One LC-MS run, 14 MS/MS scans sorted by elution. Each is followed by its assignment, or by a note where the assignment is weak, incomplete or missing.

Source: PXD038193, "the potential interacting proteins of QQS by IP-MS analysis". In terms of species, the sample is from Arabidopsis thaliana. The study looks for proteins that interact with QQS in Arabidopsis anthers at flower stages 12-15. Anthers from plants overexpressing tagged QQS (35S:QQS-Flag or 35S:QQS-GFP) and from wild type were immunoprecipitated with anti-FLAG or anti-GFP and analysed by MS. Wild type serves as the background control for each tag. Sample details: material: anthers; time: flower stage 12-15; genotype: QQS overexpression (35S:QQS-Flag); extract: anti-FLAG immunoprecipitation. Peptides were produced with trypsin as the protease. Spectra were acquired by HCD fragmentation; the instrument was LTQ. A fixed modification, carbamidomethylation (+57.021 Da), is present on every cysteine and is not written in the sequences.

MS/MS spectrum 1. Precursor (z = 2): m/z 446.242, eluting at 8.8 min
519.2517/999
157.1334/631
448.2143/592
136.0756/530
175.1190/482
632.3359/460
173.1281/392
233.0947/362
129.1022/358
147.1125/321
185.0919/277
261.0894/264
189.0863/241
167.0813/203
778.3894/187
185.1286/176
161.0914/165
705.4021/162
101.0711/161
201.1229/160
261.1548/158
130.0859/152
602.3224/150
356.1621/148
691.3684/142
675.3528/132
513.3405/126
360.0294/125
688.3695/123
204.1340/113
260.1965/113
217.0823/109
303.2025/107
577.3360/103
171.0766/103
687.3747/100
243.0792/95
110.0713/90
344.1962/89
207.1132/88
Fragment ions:
147.1125  y1 +K
261.1548  y2 +N
778.3894  y7
201.1229  b2 +LS
129.1022  y1-H2O
130.0859  y1-NH3
173.1281  a2
Top hit: LSSETLNK - confident
PTMs: none | Calculated mass: 890.4709 Da | Matched intensity: 18% | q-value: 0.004

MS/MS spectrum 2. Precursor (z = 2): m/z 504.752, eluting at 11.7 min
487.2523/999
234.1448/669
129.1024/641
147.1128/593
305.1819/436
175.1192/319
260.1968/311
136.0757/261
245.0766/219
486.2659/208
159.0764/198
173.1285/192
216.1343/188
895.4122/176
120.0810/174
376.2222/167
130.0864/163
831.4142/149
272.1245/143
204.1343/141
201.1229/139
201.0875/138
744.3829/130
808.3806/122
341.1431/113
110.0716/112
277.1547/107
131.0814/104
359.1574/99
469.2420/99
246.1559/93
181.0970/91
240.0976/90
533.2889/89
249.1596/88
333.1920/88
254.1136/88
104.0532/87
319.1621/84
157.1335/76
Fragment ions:
175.1192  y1 +R
533.2889  y4 +QVM
808.3806  y7 +GAM[Oxidation]
895.4122  y8 +S
201.1229  b2 +IS
744.3829  y7-CH4SO
831.4142  y8-CH4SO
173.1285  a2
104.0532  immonium M
Top hit: ISGAM[Oxidation]QVMR - fairly confident
PTMs: oxidation on M5 | Calculated mass: 1007.4892 Da | Matched intensity: 17% | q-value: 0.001

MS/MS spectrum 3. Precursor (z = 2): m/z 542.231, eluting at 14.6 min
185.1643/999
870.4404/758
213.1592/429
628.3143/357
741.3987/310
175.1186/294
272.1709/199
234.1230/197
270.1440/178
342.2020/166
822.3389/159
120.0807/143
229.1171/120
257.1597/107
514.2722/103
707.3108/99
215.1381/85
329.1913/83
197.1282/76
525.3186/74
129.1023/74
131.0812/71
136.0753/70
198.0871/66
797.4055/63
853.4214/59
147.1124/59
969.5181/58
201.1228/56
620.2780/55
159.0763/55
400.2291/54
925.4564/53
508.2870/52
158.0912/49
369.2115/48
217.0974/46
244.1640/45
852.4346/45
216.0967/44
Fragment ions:
175.1186  y1 +R
620.2780  y5
707.3108  y6 +S
822.3389  y7 +D
158.0912  y1-NH3
234.1230  a2
120.0807  immonium F
Top hit: NFDSGCIDR - confident
PTMs: only the fixed ones | Calculated mass: 1082.4451 Da | Matched intensity: 16% | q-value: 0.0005

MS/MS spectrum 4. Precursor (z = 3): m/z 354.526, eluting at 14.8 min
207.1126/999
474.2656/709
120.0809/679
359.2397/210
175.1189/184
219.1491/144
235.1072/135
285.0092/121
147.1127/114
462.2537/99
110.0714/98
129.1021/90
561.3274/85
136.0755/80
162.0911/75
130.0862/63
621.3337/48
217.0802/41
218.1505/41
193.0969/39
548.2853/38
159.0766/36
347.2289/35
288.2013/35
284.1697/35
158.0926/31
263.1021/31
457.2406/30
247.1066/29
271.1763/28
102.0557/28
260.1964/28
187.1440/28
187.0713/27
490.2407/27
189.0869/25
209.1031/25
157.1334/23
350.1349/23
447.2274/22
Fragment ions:
147.1127  y1 +K
284.1697  y2 +H
447.2274  y3 +Y
548.2853  y4 +T
129.1021  y1-H2O
130.0862  y1-NH3
187.1440  a2
110.0714  immonium H
136.0755  immonium Y
Top hit: LTDALTYHK - fairly confident
PTMs: none | Calculated mass: 1060.5553 Da | Matched intensity: 12% | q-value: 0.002

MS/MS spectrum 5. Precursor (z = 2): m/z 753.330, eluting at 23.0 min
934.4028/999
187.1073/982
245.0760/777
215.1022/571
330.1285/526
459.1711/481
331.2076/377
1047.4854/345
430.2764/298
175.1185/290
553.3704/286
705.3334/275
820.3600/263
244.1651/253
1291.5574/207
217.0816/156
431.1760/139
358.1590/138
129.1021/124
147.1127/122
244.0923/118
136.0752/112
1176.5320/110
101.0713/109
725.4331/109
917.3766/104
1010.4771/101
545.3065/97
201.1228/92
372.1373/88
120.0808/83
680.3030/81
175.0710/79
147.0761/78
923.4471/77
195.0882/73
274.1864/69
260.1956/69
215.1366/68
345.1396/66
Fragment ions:
175.1185  y1 +R
274.1864  y2 +V
331.2076  y3 +G
430.2764  y4 +V
545.3065  y5 +D
705.3334  y6 +C
820.3600  y7 +D
934.4028  y8 +N
1047.4854  y9 +I
1176.5320  y10 +E
1291.5574  y11 +D
215.1022  b2 +DV
330.1285  b3 +D
459.1711  b4 +E
917.3766  y8-NH3
187.1073  a2
431.1760  a4
217.0816  int DE-CO
245.0760  int DE
358.1590  int DEI
Top hit: DVDEINDCDVGVR - confident
PTMs: only the fixed ones | Calculated mass: 1504.6464 Da | Matched intensity: 77% | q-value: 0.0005 | Protein match: Putative 4-hydroxy-4-methyl-2-oxoglutarate aldolase 3 (At5g56260, Q9FH13) | Taxon: Arabidopsis thaliana

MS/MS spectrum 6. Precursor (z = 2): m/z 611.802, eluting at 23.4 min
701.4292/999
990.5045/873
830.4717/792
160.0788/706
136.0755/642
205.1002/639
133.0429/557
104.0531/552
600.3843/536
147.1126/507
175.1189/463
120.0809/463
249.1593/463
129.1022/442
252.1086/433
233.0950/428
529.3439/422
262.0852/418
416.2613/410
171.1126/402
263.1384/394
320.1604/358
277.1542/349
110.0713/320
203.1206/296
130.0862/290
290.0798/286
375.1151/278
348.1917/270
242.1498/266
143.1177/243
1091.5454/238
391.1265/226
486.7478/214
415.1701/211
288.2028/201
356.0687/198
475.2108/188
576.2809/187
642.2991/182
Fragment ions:
175.1189  y1 +R
288.2028  y2 +L
416.2613  y3 +Q
529.3439  y4 +I
600.3843  y5 +A
701.4292  y6 +T
830.4717  y7 +E
990.5045  y8 +C
1091.5454  y9 +T
233.0950  b2 +MT
486.7478  y8-H2O^2
375.1151  b3-H2O
205.1002  a2
242.1498  int IQ
262.0852  int TC
290.0798  int CE
391.1265  int TCE
104.0531  immonium M
133.0429  immonium C(cam)
Top hit: MTCETAIQLR - confident
PTMs: only the fixed ones | Calculated mass: 1221.5846 Da | Matched intensity: 54% | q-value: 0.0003

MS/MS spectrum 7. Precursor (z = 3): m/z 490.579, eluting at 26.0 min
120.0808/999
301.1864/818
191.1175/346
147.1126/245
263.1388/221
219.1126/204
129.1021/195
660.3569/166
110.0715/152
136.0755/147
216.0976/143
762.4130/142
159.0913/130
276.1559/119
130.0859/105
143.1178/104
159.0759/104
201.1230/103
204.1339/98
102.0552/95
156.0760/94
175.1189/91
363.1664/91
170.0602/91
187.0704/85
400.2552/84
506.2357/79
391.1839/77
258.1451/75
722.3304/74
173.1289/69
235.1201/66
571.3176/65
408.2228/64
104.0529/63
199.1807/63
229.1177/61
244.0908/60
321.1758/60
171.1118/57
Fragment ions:
147.1126  y1 +K
321.1758  y3 +SS
571.3176  y5 +HL
244.0908  b2 +NE
129.1021  y1-H2O
130.0859  y1-NH3
216.0976  a2
102.0552  immonium E
110.0715  immonium H
Top hit: NENGEELLHLSSK - fairly confident
PTMs: none | Calculated mass: 1468.7158 Da | Matched intensity: 18% | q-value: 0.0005 | Protein match: glucose-6-phosphate 1-epimerase (At5g57330, A0A178UC08) | Taxon: Arabidopsis thaliana

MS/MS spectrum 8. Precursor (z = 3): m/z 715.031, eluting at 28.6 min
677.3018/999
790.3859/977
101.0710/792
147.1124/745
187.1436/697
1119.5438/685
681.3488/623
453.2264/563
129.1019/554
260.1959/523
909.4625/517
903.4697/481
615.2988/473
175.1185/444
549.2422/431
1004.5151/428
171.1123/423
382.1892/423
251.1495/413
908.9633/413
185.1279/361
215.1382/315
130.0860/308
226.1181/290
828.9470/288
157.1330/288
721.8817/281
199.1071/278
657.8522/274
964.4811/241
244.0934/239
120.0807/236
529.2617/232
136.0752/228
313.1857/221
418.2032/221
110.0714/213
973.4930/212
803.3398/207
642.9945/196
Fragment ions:
147.1124  y1 +K
260.1959  y2 +L
657.8522  y13^2
721.8817  y14^2 +Q
828.9470  y16^2 +TI
908.9633  y17^2 +C
681.3488  y19^3 +PQ
199.1071  b2 +TP
129.1019  y1-H2O
130.0860  y1-NH3
964.4811  y18-NH3^2
171.1123  a2
101.0710  immonium Q
909.4625  y17^2 M+1
Top hit: TPQCTIQGSIGRPGDDTVLK - fairly confident
PTMs: only the fixed ones | Calculated mass: 2142.0739 Da | Matched intensity: 37% | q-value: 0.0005

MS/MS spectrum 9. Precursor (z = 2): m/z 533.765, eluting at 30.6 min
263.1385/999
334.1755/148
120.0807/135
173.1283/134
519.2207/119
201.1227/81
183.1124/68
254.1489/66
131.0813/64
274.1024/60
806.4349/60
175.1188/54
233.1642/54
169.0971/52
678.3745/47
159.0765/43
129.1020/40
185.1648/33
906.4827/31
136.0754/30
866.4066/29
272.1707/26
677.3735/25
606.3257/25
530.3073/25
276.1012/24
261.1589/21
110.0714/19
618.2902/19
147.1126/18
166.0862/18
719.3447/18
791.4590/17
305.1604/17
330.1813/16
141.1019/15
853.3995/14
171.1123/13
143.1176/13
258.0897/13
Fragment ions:
147.1126  y1 +K
519.2207  y4 +PCD
618.2902  y5 +V
719.3447  y6 +T
866.4066  y7 +F
201.1227  b2 +SL
129.1020  y1-H2O
183.1124  b2-H2O
330.1813  b3-H2O
173.1283  a2
120.0807  immonium F
Top hit: SLFTVPCDK - confident
PTMs: only the fixed ones | Calculated mass: 1065.5165 Da | Matched intensity: 25% | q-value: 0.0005 | Protein match: At1g49750 (At1g49750, Q9FXA1) | Taxon: Arabidopsis thaliana

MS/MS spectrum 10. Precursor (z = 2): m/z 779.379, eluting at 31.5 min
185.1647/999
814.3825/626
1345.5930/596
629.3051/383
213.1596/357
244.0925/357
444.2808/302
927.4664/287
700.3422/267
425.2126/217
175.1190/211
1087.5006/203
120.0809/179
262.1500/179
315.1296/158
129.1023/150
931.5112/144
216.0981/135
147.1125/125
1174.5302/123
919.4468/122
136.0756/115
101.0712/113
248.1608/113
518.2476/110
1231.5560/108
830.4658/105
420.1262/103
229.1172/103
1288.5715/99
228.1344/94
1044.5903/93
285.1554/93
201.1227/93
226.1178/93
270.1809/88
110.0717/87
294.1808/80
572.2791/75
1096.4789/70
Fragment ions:
175.1190  y1 +R
262.1500  y2 +S
425.2126  y3 +Y
572.2791  y4 +F
629.3051  y5 +G
700.3422  y6 +A
814.3825  y7 +N
927.4664  y8 +I
1087.5006  y9 +C
1174.5302  y10 +S
1231.5560  y11 +G
1288.5715  y12 +G
1345.5930  y13 +G
213.1596  b2 +VL
270.1809  b3 +G
185.1647  a2
228.1344  int IN
285.1554  int LGGG
120.0809  immonium F
136.0756  immonium Y
Top hit: VLGGGSCINAGFYSR - confident
PTMs: only the fixed ones | Calculated mass: 1556.7406 Da | Matched intensity: 67% | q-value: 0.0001

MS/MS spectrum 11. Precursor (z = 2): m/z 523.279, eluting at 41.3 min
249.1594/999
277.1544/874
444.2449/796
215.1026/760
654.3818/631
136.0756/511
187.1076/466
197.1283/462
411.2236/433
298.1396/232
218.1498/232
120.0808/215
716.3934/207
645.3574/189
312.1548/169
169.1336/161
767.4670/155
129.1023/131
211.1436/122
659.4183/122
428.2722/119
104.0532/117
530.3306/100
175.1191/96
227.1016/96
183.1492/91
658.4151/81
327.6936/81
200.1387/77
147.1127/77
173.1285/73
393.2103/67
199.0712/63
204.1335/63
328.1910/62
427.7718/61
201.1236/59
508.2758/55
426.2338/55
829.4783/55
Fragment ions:
175.1191  y1 +R
530.3306  y4 +ELL
645.3574  y5 +D
716.3934  y6 +A
829.4783  y7 +L
199.0712  b2-H2O
312.1548  b3-H2O
Top hit: ESLADELLR - fairly confident
PTMs: none | Calculated mass: 1044.5451 Da | Matched intensity: 9% | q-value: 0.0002

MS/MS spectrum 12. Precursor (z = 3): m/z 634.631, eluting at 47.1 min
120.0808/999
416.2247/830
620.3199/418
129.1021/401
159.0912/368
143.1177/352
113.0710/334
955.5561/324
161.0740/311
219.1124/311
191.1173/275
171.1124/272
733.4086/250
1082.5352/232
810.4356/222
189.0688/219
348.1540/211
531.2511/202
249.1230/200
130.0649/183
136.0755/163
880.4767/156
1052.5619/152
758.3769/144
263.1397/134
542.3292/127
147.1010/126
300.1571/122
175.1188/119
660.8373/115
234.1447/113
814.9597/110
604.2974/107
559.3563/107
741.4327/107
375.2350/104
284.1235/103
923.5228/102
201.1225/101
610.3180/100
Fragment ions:
175.1188  y1 +R
416.2247  y4 +PSG
531.2511  y5 +D
758.3769  y7 +NL
171.1124  b2 +AV
300.1571  b3 +E
143.1177  a2
159.0912  immonium W
Top hit: AVEWDAAWSQNLDPSGR - fairly confident
PTMs: none | Calculated mass: 1900.8704 Da | Matched intensity: 26% | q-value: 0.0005

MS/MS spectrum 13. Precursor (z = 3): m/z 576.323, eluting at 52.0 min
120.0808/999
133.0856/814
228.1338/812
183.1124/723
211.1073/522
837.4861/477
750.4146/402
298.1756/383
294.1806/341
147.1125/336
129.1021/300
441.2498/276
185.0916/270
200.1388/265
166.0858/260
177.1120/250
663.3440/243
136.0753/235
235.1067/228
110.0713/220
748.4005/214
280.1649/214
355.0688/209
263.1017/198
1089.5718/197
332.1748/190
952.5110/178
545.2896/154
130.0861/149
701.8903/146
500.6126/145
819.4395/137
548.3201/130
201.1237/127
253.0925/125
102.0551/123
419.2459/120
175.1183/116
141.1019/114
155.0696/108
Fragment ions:
147.1125  y1 +K
294.1806  y2 +F
441.2498  y3 +F
837.4861  y7
419.2459  y7^2
952.5110  y8 +D
1089.5718  y9 +H
545.2896  y9^2
701.8903  y12^2 +SIL
750.4146  y13^2 +P
500.6126  y13^3
228.1338  b2 +LN
129.1021  y1-H2O
130.0861  y1-NH3
211.1073  b2-NH3
200.1388  a2
183.1124  int SI-H2O
185.0916  int PS
201.1237  int SI
253.0925  int HD
280.1649  int PSI-H2O
298.1756  int PSI
548.3201  int PSILH
663.3440  int PSILHD
110.0713  immonium H
120.0808  immonium F
Top hit: LNPSILHDPSLVFFK - confident
PTMs: none | Calculated mass: 1725.9454 Da | Matched intensity: 72% | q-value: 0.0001

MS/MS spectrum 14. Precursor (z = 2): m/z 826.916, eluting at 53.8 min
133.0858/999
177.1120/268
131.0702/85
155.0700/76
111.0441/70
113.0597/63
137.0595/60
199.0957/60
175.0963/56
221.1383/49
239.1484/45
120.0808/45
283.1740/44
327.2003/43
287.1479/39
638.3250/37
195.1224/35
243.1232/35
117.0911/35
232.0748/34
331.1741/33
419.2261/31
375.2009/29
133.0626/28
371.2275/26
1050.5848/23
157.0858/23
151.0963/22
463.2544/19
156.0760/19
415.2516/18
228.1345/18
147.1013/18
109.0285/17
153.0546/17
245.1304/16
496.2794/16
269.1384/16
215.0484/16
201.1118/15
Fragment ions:
1050.5848  y10
232.0748  b2 +AC
371.2275  y4-NH3
120.0808  immonium F
Top hit: ACEELFDSLLSGIAK - tentative